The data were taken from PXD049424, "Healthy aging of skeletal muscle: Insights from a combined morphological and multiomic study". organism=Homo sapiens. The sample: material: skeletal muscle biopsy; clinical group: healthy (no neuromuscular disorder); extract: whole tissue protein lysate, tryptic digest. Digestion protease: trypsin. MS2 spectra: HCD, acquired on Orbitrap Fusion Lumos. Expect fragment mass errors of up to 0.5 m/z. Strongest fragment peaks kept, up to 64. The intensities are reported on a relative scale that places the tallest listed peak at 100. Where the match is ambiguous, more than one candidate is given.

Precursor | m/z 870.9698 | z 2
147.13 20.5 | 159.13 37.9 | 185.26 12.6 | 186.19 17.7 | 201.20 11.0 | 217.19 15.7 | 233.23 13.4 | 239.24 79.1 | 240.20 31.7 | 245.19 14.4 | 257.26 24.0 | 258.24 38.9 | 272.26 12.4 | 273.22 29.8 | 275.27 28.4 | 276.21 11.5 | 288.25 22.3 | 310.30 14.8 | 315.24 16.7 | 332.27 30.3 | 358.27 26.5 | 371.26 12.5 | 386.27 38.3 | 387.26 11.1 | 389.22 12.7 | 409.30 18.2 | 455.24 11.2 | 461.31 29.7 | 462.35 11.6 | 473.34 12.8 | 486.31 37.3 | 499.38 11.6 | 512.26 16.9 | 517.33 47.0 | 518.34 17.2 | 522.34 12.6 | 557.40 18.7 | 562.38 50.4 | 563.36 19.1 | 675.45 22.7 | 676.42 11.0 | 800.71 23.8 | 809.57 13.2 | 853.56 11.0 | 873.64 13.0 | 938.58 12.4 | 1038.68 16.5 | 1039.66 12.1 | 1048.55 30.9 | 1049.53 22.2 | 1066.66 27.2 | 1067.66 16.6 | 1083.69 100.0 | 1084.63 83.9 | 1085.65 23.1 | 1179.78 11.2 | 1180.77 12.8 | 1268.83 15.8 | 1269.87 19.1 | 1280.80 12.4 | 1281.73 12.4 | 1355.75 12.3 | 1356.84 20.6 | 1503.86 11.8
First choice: [Formyl]-IPFSGKPDPVITWQK - fairly high, 90%
PTMs: formylation on the N-terminus
Error: +0.2 ppm
Matched intensity: 60%
Bond coverage: 10 of 14
From protein: Titin (TTN, Q8WZ42)
Position in protein: 31976-31990
Observed mass: 1739.925 Da
Order not fixed by the main ion series: G5-K6, P7-V10
Matched peaks:
147.13 20.5 [y1] | 159.13 37.9 [imm W] | 185.26 12.6 [unassigned] | 186.19 17.7 [unassigned] | 201.20 11.0 [unassigned] | 217.19 15.7 [unassigned] | 233.23 13.4 [unassigned] | 239.24 79.1 [b2] | 240.20 31.7 [unassigned] | 245.19 14.4 [unassigned] | 257.26 24.0 [y2-H2O] | 258.24 38.9 [y2-NH3] | 272.26 12.4 [unassigned] | 273.22 29.8 [unassigned] | 275.27 28.4 [y2] | 276.21 11.5 [unassigned] | 288.25 22.3 [unassigned] | 310.30 14.8 [unassigned] | 315.24 16.7 [unassigned] | 332.27 30.3 [unassigned] | 358.27 26.5 [a3] | 371.26 12.5 [unassigned] | 386.27 38.3 [b3] | 387.26 11.1 [b3 13C] | 389.22 12.7 [unassigned] | 409.30 18.2 [unassigned] | 455.24 11.2 [b4-H2O] | 461.31 29.7 [y3] | 462.35 11.6 [y3 13C] | 473.34 12.8 [b4] | 486.31 37.3 [unassigned] | 499.38 11.6 [unassigned] | 512.26 16.9 [b5-H2O] | 517.33 47.0 [unassigned] | 518.34 17.2 [unassigned] | 522.34 12.6 [unassigned] | 557.40 18.7 [unassigned] | 562.38 50.4 [y4] | 563.36 19.1 [y4 13C] | 675.45 22.7 [y5] | 676.42 11.0 [y5 13C] | 800.71 23.8 [y14++] | 809.57 13.2 [unassigned] | 853.56 11.0 [y7-H2O or b8-NH3] | 873.64 13.0 [unassigned] | 938.58 12.4 [unassigned] | 1038.68 16.5 [a10] | 1039.66 12.1 [unassigned] | 1048.55 30.9 [b10-H2O] | 1049.53 22.2 [b10-H2O 13C] | 1066.66 27.2 [b10] | 1067.66 16.6 [b10 13C] | 1083.69 100.0 [y9] | 1084.63 83.9 [y9 13C] | 1085.65 23.1 [unassigned] | 1179.78 11.2 [b11] | 1180.77 12.8 [unassigned] | 1268.83 15.8 [y11] | 1269.87 19.1 [unassigned] | 1280.80 12.4 [b12] | 1281.73 12.4 [b12 13C] | 1355.75 12.3 [y12] | 1356.84 20.6 [unassigned] | 1503.86 11.8 [unassigned]